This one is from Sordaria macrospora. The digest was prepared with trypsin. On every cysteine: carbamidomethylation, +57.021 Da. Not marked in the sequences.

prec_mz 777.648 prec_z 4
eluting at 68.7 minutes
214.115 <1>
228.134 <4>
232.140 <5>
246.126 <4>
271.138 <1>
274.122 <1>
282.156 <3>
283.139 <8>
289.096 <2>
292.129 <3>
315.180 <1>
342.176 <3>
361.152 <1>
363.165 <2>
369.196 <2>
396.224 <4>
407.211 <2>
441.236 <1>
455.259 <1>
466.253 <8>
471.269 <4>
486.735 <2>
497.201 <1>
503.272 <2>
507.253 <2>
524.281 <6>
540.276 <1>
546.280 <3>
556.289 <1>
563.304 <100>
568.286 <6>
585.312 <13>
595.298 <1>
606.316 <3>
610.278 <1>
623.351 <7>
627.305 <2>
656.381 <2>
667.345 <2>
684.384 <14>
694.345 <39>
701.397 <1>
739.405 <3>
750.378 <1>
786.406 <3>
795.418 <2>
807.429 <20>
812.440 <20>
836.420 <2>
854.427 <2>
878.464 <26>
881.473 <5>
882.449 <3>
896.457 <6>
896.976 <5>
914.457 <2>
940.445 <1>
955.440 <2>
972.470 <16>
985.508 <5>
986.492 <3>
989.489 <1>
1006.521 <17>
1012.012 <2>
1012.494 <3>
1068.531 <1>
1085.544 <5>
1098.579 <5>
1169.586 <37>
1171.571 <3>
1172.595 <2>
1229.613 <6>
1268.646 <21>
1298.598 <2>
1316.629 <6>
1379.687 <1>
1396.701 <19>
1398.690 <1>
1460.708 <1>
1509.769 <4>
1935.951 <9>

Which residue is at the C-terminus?
Arginine [R].

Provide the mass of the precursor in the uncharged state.
Using (m/z − 1.00728) × 4, the mass is 3106.563 Da.

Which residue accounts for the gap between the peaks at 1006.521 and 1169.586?
gap=163.065; residue=tyrosine (Y); residue mass=163.063

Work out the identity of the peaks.
563.304 [y5] | 694.345 [y6] | 1169.586 [y10] | 878.464 [y8] | 1268.646 [y11] | 812.440 [b7] | 807.429 [y7] | 1396.701 [y12] | 1006.521 [y9] | 972.470 [b8] | 684.384 [b6] | 585.312 [b5] | 1935.951 [y18] | 466.253 [y4] | 283.139 [internal-PAN] | 623.351 [internal-PANLQV] | 1229.613 [b11] | 524.281 [internal-PANLQ] | 1316.629 [b12] | 568.286 [b5-NH3] | 896.457 [y16 2+] | 232.140 [y2] | 1085.544 [b9] | 471.269 [b4] | 396.224 [internal-PANL] | 246.126 [internal-CL-CO] | 228.134 [internal-VQ] | 282.156 [y5 2+] | 546.280 [y5-NH3] | 342.176 [internal-NVQ] | 292.129 [internal-YQ] | 656.381 [a6] | 795.418 [b7-NH3] | 1012.012 [y19 2+] | 486.735 [b8 2+] | 667.345 [b6-NH3] | 955.440 [b8-NH3] | 1172.595 [b10] | 369.196 [y3] | 363.165 [internal-YQA] | 289.096 [internal-QC] | 274.122 [internal-CL] | 1068.531 [b9-NH3] | 455.259 [internal-NLQV] | 1379.687 [y12-NH3] | 989.489 [y9-NH3] | 361.152 [internal-CLS] | 315.180 [b2] | 271.138 [internal-GVN]

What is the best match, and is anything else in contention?
KWGVNVQCLSGSPANLQVYQAIMPPHGR
Certainty: very strong, 99%

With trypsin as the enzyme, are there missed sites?
The enzyme failed to cut after K1, giving a count of 1.

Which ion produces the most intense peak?
The peak at m/z 563.304 is y5: the last 5 residues (PPHGR), charge 1+.

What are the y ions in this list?
y2, y3, y4, y5, y6, y7, y8, y9, y10, y11, y12, y16, y18 and y19.

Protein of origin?
Serine hydroxymethyltransferase (SMACR_03713, A0A8S9A4H1), residues 182 to 209.